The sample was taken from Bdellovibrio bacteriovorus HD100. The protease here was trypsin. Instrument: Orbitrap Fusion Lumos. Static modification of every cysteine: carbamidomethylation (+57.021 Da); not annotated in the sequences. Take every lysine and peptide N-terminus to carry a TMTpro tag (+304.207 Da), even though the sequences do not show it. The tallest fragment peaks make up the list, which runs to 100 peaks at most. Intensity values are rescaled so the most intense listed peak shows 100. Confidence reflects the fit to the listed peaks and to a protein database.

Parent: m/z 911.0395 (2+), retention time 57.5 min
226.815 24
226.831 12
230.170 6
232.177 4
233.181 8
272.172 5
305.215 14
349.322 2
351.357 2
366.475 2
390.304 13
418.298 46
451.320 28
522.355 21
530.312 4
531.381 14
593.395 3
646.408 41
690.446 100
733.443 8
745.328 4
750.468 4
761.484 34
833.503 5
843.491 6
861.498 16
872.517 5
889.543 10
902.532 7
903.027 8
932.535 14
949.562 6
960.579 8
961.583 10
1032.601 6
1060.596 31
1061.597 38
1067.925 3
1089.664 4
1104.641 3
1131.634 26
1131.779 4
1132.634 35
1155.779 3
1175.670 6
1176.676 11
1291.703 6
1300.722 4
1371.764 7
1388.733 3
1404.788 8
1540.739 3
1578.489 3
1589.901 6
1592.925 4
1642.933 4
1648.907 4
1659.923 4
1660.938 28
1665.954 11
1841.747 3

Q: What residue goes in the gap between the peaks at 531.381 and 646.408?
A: The difference is 115.027, which corresponds to aspartate (D), residue mass 115.027.

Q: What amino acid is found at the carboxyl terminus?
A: Lysine, i.e. K.

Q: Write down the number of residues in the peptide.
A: Length: 12 residues.

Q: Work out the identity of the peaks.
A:
- 451.320: y1
- 522.355: y2
- 593.395: y3
- 690.446: y4
- 761.484: y5
- 889.543: y6
- 960.579: y7
- 1175.670: y9
- 418.298: b1
- 531.381: b2
- 646.408: b3
- 733.443: b4
- 861.498: b5
- 932.535: b6
- 1060.596: b7
- 1131.634: b8
- 872.517: y6-NH3
- 843.491: b5-H2O
- 390.304: a1
- 833.503: a5
- 1032.601: a7
- 902.532: precursor-NH3 2+
- 305.215: intact tag
- 903.027: precursor-NH3 2+ isotope
- 961.583: y7 isotope
- 1061.597: b7 isotope
- 1132.634: b8 isotope

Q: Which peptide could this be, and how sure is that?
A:
  ILDSQAQAPAAK: 0.99